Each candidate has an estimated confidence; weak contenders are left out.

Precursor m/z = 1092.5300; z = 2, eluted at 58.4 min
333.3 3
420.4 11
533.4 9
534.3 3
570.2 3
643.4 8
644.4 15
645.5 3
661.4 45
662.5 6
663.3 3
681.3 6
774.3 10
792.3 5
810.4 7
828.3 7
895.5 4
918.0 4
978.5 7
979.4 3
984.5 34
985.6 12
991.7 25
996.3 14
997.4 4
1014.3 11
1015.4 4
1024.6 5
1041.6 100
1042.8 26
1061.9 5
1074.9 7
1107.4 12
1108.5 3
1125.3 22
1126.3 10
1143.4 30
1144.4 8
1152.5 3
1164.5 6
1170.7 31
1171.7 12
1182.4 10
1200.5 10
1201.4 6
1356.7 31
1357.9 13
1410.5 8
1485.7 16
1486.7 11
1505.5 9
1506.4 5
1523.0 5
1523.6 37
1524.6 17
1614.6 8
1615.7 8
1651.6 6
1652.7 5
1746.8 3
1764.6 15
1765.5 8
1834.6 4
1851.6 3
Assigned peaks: y3 +GEK (333.3) | y4 +S (420.4) | y5 +I (533.4) | y6 +Q (661.4) | y7 +I (774.3) | y9 +PL (984.5) | y10 +G (1041.6) | y11 +E (1170.7) | y12 +W (1356.7) | y13 +E (1485.7) | y14 +E (1614.6) | y16^2 +GY (918.0) | y17^2 +F (991.7) | b5 (570.2) | b7 +EE (828.3) | b8 +W (1014.3) | b9 +E (1143.4) | b10 +G (1200.5) | b12 +PL (1410.5) | b13 +I (1523.6) | b14 +Q (1651.6) | b15 +I (1764.6) | b16 +S (1851.6) | y6-H2O (643.4) | y6-NH3 (644.4) | y10-NH3 (1024.6) | y11-H2O (1152.5) | b6-H2O (681.3) | b7-H2O (810.4) | b8-H2O (996.3) | b9-H2O (1125.3) | b10-H2O (1182.4) | b13-H2O (1505.5) | b15-H2O (1746.8) | y5 M+1 (534.3) | y6-NH3 M+1 (645.5) | y6 M+1 (662.5) | y9 M+1 (985.6) | b8-H2O M+1 (997.4) | b8 M+1 (1015.4) | y10 M+1 (1042.8) | b9-H2O M+1 (1126.3) | b9 M+1 (1144.4) | y11 M+1 (1171.7) | b10 M+1 (1201.4) | y12 M+1 (1357.9) | y13 M+1 (1486.7) | b13-H2O M+1 (1506.4) | b13 M+1 (1524.6) | y14 M+1 (1615.7) | b14 M+1 (1652.7) | b15 M+1 (1765.5)
Top hit: TTFGYEEWEGPLIQISGEK
Conf.: 99%
PTMs: none
Elemental formula: C100H146N22O33
Calculated monoisotopic mass: 2183.0423 Da
Explained intensity: 92%
Order taken from the database: G4-Y5, P11-L12, G17-K19

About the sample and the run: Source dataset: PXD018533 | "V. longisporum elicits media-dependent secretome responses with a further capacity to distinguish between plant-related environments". The sample derives from Verticillium longisporum. Conditions of this sample: strain: Vl43; material: culture supernatant (exoproteome); medium: simulated xylem medium; time: 4 days in test medium after 4 days pre-culture. The proteins had been digested by trypsin. Instrument = LTQ Orbitrap Velos; fragmentation = CID. The fragment scans are low resolution (about ±0.5 m/z).